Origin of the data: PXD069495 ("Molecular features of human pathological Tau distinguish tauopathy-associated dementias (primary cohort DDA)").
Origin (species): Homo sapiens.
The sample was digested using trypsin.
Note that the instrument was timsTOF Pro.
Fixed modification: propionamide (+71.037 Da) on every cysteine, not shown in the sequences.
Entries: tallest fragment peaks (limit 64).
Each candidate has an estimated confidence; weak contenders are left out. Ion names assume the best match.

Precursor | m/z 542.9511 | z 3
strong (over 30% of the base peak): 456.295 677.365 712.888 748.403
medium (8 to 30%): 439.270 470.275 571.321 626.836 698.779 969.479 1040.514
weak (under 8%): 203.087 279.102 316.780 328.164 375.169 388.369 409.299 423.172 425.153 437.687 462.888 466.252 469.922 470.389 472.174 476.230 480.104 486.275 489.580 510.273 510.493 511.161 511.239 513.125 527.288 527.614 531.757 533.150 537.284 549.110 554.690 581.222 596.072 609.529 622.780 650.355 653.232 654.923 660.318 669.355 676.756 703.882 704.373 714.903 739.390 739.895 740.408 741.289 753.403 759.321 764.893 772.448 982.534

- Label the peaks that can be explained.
  y4	456.30
y5	571.32
y9	982.53
y11^2	626.84
y12^2	677.37
y13^2	712.89
y14^2	748.40
b2	203.09
b4	375.17
y4-17	439.27
y13-18^2	703.88
y13-17^2	704.37
y14-18^2	739.39
y14-17^2	739.90
p-17^3	537.28

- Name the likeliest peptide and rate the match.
  MAATNRPNSIDPALR [0.99]

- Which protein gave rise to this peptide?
  Transitional endoplasmic reticulum ATPase (VCP, P55072), residues 344 to 358.

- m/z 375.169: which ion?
  m/z 375.169 is identified as b4, representing the first 4 residues (MAAT), charge 1+.

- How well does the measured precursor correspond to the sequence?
  Calculated m/z: 542.9509; error: +0.4 ppm.